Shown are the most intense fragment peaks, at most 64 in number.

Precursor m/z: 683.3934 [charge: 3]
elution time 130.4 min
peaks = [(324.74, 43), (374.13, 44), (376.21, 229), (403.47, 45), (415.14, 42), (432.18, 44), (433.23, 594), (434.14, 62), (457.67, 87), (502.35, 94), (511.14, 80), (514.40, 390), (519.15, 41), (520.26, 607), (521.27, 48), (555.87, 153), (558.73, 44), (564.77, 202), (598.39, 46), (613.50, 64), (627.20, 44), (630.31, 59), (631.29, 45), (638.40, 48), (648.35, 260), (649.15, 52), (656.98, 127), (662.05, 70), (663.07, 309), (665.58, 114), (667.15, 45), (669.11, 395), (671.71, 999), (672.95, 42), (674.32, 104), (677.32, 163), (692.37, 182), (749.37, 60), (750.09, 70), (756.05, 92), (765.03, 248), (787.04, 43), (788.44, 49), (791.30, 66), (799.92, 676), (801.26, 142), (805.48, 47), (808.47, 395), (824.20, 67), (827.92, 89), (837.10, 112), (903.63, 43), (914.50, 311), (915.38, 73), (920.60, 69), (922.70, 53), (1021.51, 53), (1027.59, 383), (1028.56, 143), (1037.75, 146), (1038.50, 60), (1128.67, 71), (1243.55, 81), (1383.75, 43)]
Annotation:
  376.21 y1
  433.23 y2
  520.26 y3
  648.35 y4
  324.74 y4^2
  805.48 y5
  1021.51 y7
  511.14 y7^2
  801.26 b5
  914.50 b6
  457.67 b6^2
  1027.59 b7
  514.40 b7^2
  1128.67 b8
  564.77 b8^2
  1243.55 b9
  765.03 b11^2
  808.47 b12^2
  837.10 b13^2
  630.31 y4-H2O
  788.44 y5-NH3
  558.73 y8-H2O^2
  555.87 b8-H2O^2
  756.05 b11-H2O^2
  827.92 b13-H2O^2
  502.35 y7-H2O^2 or y3-H2O
  692.37 b10-NH3^2 or b10-H2O^2
  799.92 b12-H2O^2 or b12-NH3^2
  677.32 parent-H2O^3
  434.14 y2 M+1
  521.27 y3 M+1
  915.38 b6 M+1
  1028.56 b7 M+1
Putative IDs: {"[TMT6plex]-IDTIEIITDR[Deamidated]QSGK[TMT6plex]": "strong"}
Modifications: a TMT 6/10/11-plex tag on the N-terminus, citrullination on R10 and a TMT 6/10/11-plex tag on K14; Theoretical neutral mass: 2047.1567 Da; Precursor mass error: +0.8 ppm; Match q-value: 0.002; Protein's organism: Homo sapiens; Neutral mass: 2047.158 Da

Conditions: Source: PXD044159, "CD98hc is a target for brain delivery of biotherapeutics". Source organism: Homo sapiens. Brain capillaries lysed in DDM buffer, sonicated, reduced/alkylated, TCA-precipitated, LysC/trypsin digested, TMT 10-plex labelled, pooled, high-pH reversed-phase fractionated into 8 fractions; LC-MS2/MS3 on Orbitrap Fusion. Protease for the digest: trypsin. Spectra from Orbitrap Fusion, fragmentation method CID. Fragment m/z values are accurate only to about 0.5.